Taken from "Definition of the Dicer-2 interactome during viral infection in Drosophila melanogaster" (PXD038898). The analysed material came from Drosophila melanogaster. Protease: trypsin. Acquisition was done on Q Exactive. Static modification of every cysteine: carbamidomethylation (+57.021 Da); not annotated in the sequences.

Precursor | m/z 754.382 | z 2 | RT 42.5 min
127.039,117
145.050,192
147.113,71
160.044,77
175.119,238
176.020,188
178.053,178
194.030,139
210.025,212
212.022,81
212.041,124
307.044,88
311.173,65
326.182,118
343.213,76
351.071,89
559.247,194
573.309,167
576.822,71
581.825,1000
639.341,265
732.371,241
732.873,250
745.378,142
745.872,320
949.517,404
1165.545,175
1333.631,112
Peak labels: 581.825 -> y11^2, 949.517 -> y9, 745.872 -> p-NH3^2, 639.341 -> y12^2, 175.119 -> y1, 559.247 -> b5, 1165.545 -> b11, 573.309 -> y11-NH3^2, 745.378 -> p-H2O^2, 326.182 -> y3-NH3, 1333.631 -> b13, 343.213 -> y3
Interpretation: TEDGRPTLSAHPAR (probable, 90%)
Elemental formula: C62H102N22O22; Bonds covered: 5 of 13; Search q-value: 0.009; Protein's organism: Drosophila melanogaster; Measured neutral mass: 1506.749 Da; Order not shown by the fragments: T1-E2, G4-R5, P6-H11, P12-A13